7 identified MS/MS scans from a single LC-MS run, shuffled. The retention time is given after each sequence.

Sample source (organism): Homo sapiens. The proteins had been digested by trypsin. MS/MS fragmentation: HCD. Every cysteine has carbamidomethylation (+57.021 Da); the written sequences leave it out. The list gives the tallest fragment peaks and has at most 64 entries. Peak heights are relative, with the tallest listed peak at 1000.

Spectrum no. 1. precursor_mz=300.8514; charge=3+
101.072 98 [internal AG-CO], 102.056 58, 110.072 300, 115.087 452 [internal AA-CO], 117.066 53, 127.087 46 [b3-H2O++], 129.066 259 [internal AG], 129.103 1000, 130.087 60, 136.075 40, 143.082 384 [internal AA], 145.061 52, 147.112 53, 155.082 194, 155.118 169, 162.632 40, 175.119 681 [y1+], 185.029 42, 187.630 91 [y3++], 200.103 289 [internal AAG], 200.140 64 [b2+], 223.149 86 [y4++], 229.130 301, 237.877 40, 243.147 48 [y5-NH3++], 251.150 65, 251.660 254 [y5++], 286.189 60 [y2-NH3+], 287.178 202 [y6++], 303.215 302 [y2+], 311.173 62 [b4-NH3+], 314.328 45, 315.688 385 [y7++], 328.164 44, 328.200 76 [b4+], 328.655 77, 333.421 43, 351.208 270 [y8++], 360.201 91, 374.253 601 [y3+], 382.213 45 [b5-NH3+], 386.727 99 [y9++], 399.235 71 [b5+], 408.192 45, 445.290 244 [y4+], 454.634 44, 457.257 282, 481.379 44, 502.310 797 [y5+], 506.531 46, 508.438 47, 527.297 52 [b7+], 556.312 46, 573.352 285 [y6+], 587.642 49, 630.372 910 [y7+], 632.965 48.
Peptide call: KAAGAGAAKR
P(correct): 99%
Recorded at 7.4 min

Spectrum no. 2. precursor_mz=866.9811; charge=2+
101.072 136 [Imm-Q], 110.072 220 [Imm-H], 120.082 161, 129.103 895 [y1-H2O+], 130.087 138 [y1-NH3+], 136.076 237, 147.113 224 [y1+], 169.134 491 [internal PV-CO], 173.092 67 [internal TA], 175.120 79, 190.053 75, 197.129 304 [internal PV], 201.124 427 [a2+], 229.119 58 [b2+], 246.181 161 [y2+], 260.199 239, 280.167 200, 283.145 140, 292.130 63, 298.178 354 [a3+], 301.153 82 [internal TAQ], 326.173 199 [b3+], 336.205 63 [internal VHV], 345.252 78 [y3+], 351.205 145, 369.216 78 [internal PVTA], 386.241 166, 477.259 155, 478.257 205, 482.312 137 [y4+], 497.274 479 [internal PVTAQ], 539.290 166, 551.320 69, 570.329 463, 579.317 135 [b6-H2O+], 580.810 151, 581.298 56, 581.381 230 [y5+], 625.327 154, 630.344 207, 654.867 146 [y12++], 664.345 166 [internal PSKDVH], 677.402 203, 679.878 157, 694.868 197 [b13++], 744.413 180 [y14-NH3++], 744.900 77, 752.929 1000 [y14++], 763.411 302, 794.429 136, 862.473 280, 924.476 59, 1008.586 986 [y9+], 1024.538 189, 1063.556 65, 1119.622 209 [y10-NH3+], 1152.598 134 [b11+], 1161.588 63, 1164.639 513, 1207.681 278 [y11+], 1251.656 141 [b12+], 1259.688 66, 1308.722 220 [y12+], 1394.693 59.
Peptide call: DIPVTAQPSKDVHVVK
P(correct): 99%
Recorded at 106.8 min

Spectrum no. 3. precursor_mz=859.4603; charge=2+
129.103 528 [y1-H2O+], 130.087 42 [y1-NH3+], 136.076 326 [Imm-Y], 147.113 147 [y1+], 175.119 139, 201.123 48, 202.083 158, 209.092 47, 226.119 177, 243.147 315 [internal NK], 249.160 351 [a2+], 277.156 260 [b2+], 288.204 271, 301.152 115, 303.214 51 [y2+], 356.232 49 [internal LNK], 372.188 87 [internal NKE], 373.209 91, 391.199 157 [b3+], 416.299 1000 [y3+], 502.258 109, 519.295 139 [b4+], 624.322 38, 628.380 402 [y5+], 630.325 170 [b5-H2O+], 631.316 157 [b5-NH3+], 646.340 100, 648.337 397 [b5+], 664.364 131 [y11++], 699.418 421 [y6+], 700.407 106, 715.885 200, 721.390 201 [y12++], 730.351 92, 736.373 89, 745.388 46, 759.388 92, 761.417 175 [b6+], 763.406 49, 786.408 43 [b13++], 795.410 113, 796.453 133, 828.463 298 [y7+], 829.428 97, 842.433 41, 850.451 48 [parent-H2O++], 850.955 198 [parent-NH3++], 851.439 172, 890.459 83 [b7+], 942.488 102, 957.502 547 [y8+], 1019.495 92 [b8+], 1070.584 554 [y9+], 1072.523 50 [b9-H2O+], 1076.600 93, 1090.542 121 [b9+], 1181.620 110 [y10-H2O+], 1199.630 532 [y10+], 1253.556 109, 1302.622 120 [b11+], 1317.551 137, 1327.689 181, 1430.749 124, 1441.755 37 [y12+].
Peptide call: YLNKEIEEAPDIRK
P(correct): 99%
Recorded at 101.4 min

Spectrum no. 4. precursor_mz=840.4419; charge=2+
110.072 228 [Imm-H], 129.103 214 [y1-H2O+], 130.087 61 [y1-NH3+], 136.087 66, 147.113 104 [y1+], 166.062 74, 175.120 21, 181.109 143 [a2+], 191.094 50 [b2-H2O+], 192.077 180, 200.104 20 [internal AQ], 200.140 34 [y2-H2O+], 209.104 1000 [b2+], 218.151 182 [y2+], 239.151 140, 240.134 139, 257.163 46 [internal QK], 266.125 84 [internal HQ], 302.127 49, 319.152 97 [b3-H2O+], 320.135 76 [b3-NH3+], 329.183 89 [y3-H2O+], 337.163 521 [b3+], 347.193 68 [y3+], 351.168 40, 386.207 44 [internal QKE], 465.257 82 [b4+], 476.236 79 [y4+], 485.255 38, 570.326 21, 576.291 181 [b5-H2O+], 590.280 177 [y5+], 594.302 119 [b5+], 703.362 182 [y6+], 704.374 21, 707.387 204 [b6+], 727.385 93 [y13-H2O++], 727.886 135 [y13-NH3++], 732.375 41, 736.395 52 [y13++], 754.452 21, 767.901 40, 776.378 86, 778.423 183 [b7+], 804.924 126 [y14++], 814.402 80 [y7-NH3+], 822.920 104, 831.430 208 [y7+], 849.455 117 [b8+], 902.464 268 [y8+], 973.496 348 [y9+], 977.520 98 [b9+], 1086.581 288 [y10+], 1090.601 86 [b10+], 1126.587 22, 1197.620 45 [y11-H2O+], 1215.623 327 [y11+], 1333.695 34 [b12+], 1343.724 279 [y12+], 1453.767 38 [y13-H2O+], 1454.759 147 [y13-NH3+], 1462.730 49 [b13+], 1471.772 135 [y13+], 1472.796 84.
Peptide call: AHQKELAAQLNEEAK
P(correct): 99%
Recorded at 64.4 min

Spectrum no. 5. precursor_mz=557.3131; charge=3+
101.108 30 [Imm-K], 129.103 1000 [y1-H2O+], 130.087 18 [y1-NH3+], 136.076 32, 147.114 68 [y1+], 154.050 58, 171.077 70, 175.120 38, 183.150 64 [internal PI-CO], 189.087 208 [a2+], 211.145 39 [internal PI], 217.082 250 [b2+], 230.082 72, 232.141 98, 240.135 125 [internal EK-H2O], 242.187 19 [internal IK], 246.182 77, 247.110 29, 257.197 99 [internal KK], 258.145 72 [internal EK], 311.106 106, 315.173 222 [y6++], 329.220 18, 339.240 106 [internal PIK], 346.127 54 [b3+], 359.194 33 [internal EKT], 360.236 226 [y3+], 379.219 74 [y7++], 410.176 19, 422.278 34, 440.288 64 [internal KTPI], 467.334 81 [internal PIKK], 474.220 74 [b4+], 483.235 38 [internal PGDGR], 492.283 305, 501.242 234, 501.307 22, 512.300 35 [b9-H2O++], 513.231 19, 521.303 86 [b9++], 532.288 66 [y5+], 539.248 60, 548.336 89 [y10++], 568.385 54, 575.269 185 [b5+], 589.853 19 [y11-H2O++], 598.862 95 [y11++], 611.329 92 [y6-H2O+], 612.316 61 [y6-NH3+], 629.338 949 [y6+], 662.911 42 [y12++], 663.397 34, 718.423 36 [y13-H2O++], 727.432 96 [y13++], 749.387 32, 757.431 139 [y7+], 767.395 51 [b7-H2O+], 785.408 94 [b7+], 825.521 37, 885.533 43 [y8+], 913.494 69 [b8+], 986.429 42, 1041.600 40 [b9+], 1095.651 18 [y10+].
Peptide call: SEEKTPIKKPGDGRK
P(correct): 99%
Recorded at 24.0 min

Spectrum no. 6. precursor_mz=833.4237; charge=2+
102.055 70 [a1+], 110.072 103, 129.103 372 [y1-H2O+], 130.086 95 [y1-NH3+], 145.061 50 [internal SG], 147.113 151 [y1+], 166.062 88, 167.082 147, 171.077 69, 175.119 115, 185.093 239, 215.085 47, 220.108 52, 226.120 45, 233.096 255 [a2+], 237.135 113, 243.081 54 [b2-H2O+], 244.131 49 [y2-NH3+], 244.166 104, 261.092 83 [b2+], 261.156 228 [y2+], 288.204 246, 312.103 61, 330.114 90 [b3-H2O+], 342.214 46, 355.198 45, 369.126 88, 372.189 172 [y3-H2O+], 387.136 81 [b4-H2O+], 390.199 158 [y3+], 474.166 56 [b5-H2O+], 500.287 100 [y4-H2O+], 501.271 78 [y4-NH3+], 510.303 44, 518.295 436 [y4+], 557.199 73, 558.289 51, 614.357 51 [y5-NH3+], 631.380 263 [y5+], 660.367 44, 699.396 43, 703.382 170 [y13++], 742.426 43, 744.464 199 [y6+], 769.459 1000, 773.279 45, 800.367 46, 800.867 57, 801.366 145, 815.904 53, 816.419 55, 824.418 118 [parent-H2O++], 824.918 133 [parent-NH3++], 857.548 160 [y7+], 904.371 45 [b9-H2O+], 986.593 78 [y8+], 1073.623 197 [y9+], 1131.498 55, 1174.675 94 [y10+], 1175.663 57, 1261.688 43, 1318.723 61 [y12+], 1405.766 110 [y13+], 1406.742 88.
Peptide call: EMSGSTSELLIKENK
P(correct): 99%
Recorded at 108.3 min

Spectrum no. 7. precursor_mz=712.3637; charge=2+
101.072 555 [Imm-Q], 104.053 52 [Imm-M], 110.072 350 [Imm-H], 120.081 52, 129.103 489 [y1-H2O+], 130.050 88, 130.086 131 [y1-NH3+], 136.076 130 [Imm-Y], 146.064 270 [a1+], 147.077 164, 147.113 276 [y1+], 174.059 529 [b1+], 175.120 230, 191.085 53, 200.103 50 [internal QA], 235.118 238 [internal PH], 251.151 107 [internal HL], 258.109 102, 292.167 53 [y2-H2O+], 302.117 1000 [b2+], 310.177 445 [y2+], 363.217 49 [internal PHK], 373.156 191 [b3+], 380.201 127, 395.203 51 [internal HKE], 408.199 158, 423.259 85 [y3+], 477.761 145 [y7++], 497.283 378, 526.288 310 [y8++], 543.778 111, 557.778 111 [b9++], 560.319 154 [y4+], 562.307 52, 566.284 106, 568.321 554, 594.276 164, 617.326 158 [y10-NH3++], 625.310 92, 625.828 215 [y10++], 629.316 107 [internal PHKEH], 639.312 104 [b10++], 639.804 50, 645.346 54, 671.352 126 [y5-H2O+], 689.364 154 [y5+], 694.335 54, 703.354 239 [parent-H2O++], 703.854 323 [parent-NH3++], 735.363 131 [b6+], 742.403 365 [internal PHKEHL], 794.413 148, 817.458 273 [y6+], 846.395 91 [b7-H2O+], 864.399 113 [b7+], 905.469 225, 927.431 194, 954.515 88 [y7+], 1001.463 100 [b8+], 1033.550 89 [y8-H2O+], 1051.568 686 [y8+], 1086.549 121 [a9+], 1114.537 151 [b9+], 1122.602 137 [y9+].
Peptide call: (+42.01)-MQAPHKEHLYK
P(correct): 99%
Recorded at 65.2 min